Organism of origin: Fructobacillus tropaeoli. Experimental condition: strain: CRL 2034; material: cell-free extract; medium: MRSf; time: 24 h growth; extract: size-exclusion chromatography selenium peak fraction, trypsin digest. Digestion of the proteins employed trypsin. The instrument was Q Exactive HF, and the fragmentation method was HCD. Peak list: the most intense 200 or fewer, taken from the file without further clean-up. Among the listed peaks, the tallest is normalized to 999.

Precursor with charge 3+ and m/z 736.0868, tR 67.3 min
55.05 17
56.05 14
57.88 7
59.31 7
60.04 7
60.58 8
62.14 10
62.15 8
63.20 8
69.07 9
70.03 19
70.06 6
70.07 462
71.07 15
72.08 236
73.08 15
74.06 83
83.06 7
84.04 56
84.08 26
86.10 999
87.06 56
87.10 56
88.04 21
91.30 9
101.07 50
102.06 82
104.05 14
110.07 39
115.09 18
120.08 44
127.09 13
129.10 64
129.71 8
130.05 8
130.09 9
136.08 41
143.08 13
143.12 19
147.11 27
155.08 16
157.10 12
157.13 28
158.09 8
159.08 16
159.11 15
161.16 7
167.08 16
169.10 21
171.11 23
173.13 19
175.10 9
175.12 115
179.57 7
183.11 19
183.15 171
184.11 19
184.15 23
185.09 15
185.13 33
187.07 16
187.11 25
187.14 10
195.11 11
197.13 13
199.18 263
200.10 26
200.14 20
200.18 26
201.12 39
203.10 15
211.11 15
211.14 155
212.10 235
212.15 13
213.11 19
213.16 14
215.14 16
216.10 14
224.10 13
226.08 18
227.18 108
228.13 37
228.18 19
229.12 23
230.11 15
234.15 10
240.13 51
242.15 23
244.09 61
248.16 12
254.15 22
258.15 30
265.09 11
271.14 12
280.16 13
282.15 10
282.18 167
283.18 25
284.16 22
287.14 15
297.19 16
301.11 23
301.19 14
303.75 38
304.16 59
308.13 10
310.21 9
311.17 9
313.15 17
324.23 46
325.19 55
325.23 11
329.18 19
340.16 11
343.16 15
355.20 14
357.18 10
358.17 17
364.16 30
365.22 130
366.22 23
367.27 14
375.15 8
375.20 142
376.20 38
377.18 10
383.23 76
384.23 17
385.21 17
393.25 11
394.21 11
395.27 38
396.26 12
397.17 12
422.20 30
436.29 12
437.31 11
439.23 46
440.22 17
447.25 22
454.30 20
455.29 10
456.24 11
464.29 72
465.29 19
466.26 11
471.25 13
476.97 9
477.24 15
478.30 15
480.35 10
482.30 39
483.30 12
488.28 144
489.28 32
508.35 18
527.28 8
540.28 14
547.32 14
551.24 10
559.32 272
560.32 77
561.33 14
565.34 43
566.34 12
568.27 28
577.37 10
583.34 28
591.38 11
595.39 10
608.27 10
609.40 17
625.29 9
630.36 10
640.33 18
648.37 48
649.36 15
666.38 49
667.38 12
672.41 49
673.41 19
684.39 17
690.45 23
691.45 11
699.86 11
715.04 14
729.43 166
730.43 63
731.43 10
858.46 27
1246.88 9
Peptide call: LLPLATVTTPNLNEGLALAER [confident, 99%]
Molecular formula: C98H168N26O31
Calculated mass: 2205.2369 Da
Precursor error: +0.8 ppm
Share of listed intensity explained: 75%
Cleavages seen: 13 of 20
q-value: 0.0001
Observed mass: 2205.239 Da
Order not shown by the fragments: V7-N13
Assignments:
70.07 Imm-P
71.07 Imm-P M+1
72.08 Imm-V
73.08 Imm-V M+1
74.06 Imm-T
84.04 Imm-E-H2O
86.10 Imm-L/I
87.06 Imm-N
87.10 Imm-L/I M+1
102.06 Imm-E
143.12 int(GL-CO)
157.13 int(LA-CO)
158.09 y(1)-NH3
159.08 int(EG-CO)
171.11 int(GL)
173.13 int(TV-CO)
175.12 y(1)
183.11 int(TV-H2O)
183.15 int(LP-CO)
184.11 int(PN-CO)
184.15 int(LP-CO) M+1
185.09 int(TT-H2O)
185.13 int(LA)
187.07 int(EG)
199.18 a(2)
200.14 int(NL-CO)
200.18 a(2) M+1
201.12 int(TV)
203.10 int(TT)
211.14 int(LP)
212.10 int(PN)
212.15 int(LP) M+1
213.11 int(PN) M+1
216.10 int(NE-CO)
226.08 int(NE-H2O)
227.18 b(2)
228.13 int(NL)
242.15 int(GLA)
244.09 int(NE)
280.16 y(5)(2+)
282.18 int(PLA)
283.18 int(PLA) M+1
287.14 y(2)-NH3
301.11 int(NEG)
304.16 y(2)
313.15 int(TPN)
324.23 b(3)
325.19 int(PNL)
357.18 int(LNE)
358.17 y(3)-NH3
365.22 y(7)(2+)
375.20 y(3)
376.20 y(3) M+1
383.23 int(PLAT)
384.23 int(PLAT) M+1
385.21 int(ALAE)
395.27 int(LPLA)
437.31 b(4)
439.23 int(PNLN)
471.25 y(4)-NH3
480.35 a(5)
482.30 int(PLATV)
488.28 y(4)
489.28 y(4) M+1
508.35 b(5)
559.32 y(5)
560.32 y(5) M+1
561.33 y(5) M+2
568.27 int(PNLNE)
583.34 int(PLATVT)
591.38 b(6)-H2O
609.40 b(6)
625.29 int(PNLNEG)
640.33 y(12)-NH3(2+)
672.41 y(6)
673.41 y(6) M+1
690.45 b(7)-H2O
691.45 b(7)-H2O M+1
729.43 y(7)
730.43 y(7) M+1
731.43 y(7) M+2
858.46 y(8)